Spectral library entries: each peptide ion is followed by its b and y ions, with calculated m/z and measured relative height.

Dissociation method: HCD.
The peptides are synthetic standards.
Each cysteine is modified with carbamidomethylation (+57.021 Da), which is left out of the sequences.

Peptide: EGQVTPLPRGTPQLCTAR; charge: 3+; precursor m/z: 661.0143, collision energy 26
• 733.898 → 1000 = y13(2+);
• 784.422 → 470 = y14(2+);
• 833.956 → 240 = y15(2+);
• 315.130 → 100 = b3;
• 628.830 → 80 = y11(2+);
• 414.198 → 20 = b4;
• 423.219 → 20 = y7(2+);
• 515.246 → 20 = b5;
• 620.318 → 20 = y5;
• 685.372 → 20 = y12(2+);
• 725.383 → 20 = b7;
• 845.430 → 20 = y7;
• 926.497 → 10 = y17(2+)

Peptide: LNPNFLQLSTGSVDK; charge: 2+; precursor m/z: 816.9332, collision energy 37
• 693.341 → 1000 = y7;
• 806.425 → 786 = y8;
• 262.140 → 500 = y2;
• 606.309 → 500 = y6;
• 1047.568 → 482 = y10;
• 505.262 → 464 = y5;
• 934.484 → 464 = y9;
• 228.134 → 428 = b2;
• 1194.636 → 322 = y11;
• 147.113 → 232 = y1;
• 448.240 → 232 = y4;
• 361.208 → 214 = y3;
• 1308.679 → 161 = y12;
• 1405.732 → 161 = y13;
• 703.370 → 89 = y13(2+);
• 586.298 → 54 = b5;
• 325.187 → 36 = b3

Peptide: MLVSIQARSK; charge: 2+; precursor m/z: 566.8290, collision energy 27
• 245.132 → 1000 = b2;
• 444.767 → 830 = y8(2+);
• 789.458 → 820 = y7;
• 888.526 → 570 = y8;
• 589.342 → 420 = y5;
• 501.309 → 250 = y9(2+);
• 344.200 → 240 = b3;
• 702.426 → 200 = y6;
• 461.283 → 140 = y4;
• 395.233 → 120 = y7(2+);
• 431.232 → 90 = b4;
• 234.145 → 50 = y2;
• 390.246 → 50 = y3;
• 1001.610 → 50 = y9;
• 899.513 → 40 = b8;
• 147.113 → 30 = y1;
• 351.716 → 30 = y6(2+);
• 544.316 → 30 = b5;
• 986.545 → 20 = b9;
• 672.375 → 10 = b6

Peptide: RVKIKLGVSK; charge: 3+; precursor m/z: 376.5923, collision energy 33
• 234.145 → 1000 = y2;
• 384.272 → 980 = b3;
• 390.235 → 780 = y4;
• 503.319 → 750 = y5;
• 497.356 → 570 = b4;
• 147.113 → 510 = y1;
• 313.229 → 440 = b5(2+);
• 625.451 → 390 = b5;
• 447.816 → 330 = b8(2+);
• 398.282 → 300 = b7(2+);
• 631.414 → 260 = y6;
• 369.771 → 240 = b6(2+);
• 491.332 → 160 = b9(2+);
• 256.177 → 150 = b2;
• 249.182 → 130 = b4(2+);
• 333.213 → 120 = y3;
• 738.535 → 110 = b6;
• 316.211 → 70 = y6(2+);
• 795.556 → 60 = b7;
• 252.163 → 40 = y5(2+);
• 744.498 → 40 = y7

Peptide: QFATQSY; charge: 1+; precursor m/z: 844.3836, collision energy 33
• 347.171 → 1000 = b3;
• 276.134 → 840 = b2;
• 182.081 → 350 = y1;
• 448.219 → 240 = b4;
• 397.172 → 150 = y3;
• 269.113 → 140 = y2;
• 498.219 → 90 = y4;
• 663.310 → 90 = b6;
• 576.278 → 50 = b5

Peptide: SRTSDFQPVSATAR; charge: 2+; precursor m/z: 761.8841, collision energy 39
• 547.247 → 1000 = b5;
• 701.394 → 940 = y7;
• 175.119 → 750 = y1;
• 976.521 → 700 = y9;
• 822.374 → 650 = b7;
• 694.315 → 210 = b6;
• 1279.628 → 210 = y12;
• 244.140 → 200 = b2;
• 829.453 → 180 = y8;
• 505.273 → 170 = y5;
• 1178.580 → 140 = y11;
• 246.156 → 130 = y2;
• 411.691 → 120 = b7(2+);
• 1091.548 → 110 = y10;
• 418.241 → 90 = y4;
• 1018.495 → 80 = b9;
• 460.217 → 70 = b8(2+);
• 347.204 → 60 = y3;
• 604.341 → 60 = y6;
• 345.188 → 50 = b3;
• 718.368 → 50 = y13(2+);
• 1105.527 → 40 = b10;
• 1176.564 → 40 = b11;
• 1277.612 → 30 = b12

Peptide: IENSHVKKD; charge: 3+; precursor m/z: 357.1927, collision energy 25
• 478.743 → 1000 = y8(2+);
• 414.222 → 370 = y7(2+);
• 357.201 → 240 = y6(2+);
• 262.140 → 90 = y2;
• 243.134 → 60 = b2;
• 390.235 → 60 = y3;
• 626.362 → 50 = y5;
• 489.303 → 40 = y4;
• 713.394 → 40 = y6;
• 313.685 → 30 = y5(2+);
• 134.045 → 20 = y1

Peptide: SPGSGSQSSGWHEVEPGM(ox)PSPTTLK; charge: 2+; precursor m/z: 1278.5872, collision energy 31
• 1044.539 → 1000 = y10;
• 1512.635 → 980 = b15;
• 743.430 → 860 = y7;
• 559.345 → 670 = y5;
• 1383.592 → 530 = b14;
• 1186.545 → 330 = y23(2+);
• 1155.481 → 320 = b12;
• 1173.582 → 310 = y11;
• 1284.524 → 280 = b13;
• 361.245 → 170 = y3;
• 1018.422 → 150 = b11;
• 1813.745 → 150 = b18;
• 1401.693 → 140 = y13;
• 601.258 → 130 = b7;
• 1272.650 → 130 = y12;
• 1538.752 → 130 = y14;
• 386.167 → 120 = b5;
• 646.377 → 100 = y6;
• 688.290 → 80 = b8;
• 890.465 → 70 = y8;
• 907.376 → 70 = b18(2+);
• 1205.534 → 70 = b24(2+);
• 1235.071 → 70 = y24(2+);
• 147.113 → 60 = y1;
• 260.197 → 60 = y2;
• 329.146 → 60 = b4;
• 832.343 → 60 = b10;
• 1086.007 → 60 = y20(2+);
• 1666.709 → 60 = b17;
• 185.092 → 30 = b2

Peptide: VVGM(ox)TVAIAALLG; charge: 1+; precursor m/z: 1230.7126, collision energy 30
• 674.354 → 1000 = b7;
• 929.512 → 990 = b10;
• 504.249 → 830 = b5;
• 858.475 → 730 = b9;
• 603.317 → 560 = b6;
• 787.438 → 550 = b8;
• 403.201 → 460 = b4;
• 256.166 → 250 = b3

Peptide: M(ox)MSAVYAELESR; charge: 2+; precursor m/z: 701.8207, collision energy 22
• 867.421 → 1000 = y7;
• 1124.558 → 620 = y10;
• 279.083 → 470 = b2;
• 966.489 → 410 = y8;
• 536.221 → 390 = b5;
• 704.357 → 370 = y6;
• 1037.526 → 340 = y9;
• 437.152 → 210 = b4;
• 366.115 → 190 = b3;
• 633.320 → 150 = y5;
• 504.278 → 120 = y4;
• 262.151 → 110 = y2;
• 699.284 → 110 = b6;
• 391.194 → 90 = y3;
• 175.119 → 60 = y1;
• 434.214 → 50 = y7(2+);
• 770.321 → 50 = b7;
• 1255.599 → 50 = y11;
• 899.364 → 40 = b8;
• 1141.490 → 30 = b10;
• 1012.448 → 20 = b9

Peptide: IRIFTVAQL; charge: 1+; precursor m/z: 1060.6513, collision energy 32
• 947.567 → 1000 = y8;
• 929.557 → 150 = b8;
• 270.192 → 70 = b2;
• 801.498 → 70 = b7;
• 730.461 → 60 = b6;
• 631.393 → 50 = b5

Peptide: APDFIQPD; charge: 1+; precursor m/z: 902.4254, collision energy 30
• 431.193 → 1000 = b4;
• 672.335 → 820 = b6;
• 544.277 → 790 = b5;
• 284.124 → 490 = b3;
• 231.098 → 280 = y2;
• 359.156 → 150 = y3;
• 134.045 → 140 = y1;
• 169.097 → 110 = b2

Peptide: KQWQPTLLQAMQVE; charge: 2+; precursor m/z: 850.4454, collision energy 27
• 597.835 → 1000 = b10(2+);
• 571.299 → 610 = b4;
• 247.129 → 530 = y2;
• 776.919 → 460 = b13(2+);
• 727.385 → 400 = b12(2+);
• 1123.626 → 360 = b9;
• 1194.663 → 360 = b10;
• 995.567 → 350 = b8;
• 148.060 → 300 = y1;
• 882.483 → 300 = b7;
• 663.355 → 290 = b11(2+);
• 1325.703 → 240 = b11;
• 375.187 → 230 = y3;
• 562.317 → 170 = b9(2+);
• 1129.592 → 170 = y10;
• 705.324 → 130 = y6;
• 506.228 → 110 = y4;
• 769.399 → 110 = b6;
• 443.240 → 100 = b3;
• 1453.762 → 90 = b12;
• 498.287 → 80 = b8(2+);
• 818.408 → 80 = y7;
• 257.161 → 60 = b2